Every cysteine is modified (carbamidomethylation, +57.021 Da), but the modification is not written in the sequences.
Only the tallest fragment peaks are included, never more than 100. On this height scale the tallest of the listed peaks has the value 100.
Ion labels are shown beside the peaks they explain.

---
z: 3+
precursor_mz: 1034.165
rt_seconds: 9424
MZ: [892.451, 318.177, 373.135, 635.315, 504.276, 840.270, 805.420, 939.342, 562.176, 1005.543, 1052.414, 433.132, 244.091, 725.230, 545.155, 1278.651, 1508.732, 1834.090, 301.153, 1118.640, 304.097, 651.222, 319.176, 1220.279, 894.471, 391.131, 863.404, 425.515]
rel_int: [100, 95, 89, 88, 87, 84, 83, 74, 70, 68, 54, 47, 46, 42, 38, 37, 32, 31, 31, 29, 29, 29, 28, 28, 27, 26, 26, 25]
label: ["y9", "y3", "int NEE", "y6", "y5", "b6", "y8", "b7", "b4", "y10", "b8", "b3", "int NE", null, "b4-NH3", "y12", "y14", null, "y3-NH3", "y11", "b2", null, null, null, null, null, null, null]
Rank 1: (+42.01)-M(+15.99)NEEYDVIVLGTGLTECILSGIMSVNGK
How sure: 0.99
Bonds covered: 15 of 27

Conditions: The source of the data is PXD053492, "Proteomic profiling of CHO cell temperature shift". Sampled organism(s): Cricetulus griseus. Recorded for this sample: strain: CHO-K1 (monoclonal antibody producing); material: cells; medium: SFM-II; treatment: temperature shift to 31 °C. The proteins had been digested by trypsin. Instrument: Orbitrap Eclipse; fragmentation: HCD.